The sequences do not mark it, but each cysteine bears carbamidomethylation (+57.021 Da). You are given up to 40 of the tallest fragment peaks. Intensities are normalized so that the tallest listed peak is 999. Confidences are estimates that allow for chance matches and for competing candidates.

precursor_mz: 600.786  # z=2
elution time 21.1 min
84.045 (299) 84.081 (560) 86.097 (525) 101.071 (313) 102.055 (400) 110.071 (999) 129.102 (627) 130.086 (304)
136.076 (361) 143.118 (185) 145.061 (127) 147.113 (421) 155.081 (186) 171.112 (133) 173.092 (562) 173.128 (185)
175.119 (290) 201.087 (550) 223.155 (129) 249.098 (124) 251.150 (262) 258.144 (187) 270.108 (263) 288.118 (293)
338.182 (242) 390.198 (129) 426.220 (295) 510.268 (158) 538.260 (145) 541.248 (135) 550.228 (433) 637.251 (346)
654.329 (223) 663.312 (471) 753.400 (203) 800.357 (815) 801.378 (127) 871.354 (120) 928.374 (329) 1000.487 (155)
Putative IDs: {"AESLHLCNEK": "99%"}
Formula: C49H81N15O18S; Monoisotopic mass: 1199.5605 Da; Bond coverage: 6 of 9; Taxon: Schistosoma mansoni; Neutral mass: 1199.557 Da; Order not shown by the fragments: A1-E2, L4-H5, N8-E9
Labelled peaks: {"immonium E-H2O": 84.045, "immonium K-NH3": 84.081, "immonium L/I": 86.097, "immonium E": 102.055, "immonium H": 110.071, "y1-H2O": 129.102, "y1-NH3": 130.086, "y1": 147.113, "a2": 173.092, "b2": 201.087, "int LH-CO": 223.155, "int LH": 251.150, "y2-H2O": 258.144, "b3-H2O": 270.108, "b3": 288.118, "int SLH": 338.182, "y3": 390.198, "a5": 510.268, "b5": 538.260, "y4": 550.228, "y5": 663.312, "y8": 1000.487}

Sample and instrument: This sample is of Schistosoma mansoni origin. Experimental condition: material: male posterior third (back end); time: adult, 45 days after mouse infection; sex: male. Enzyme used for proteolysis: trypsin.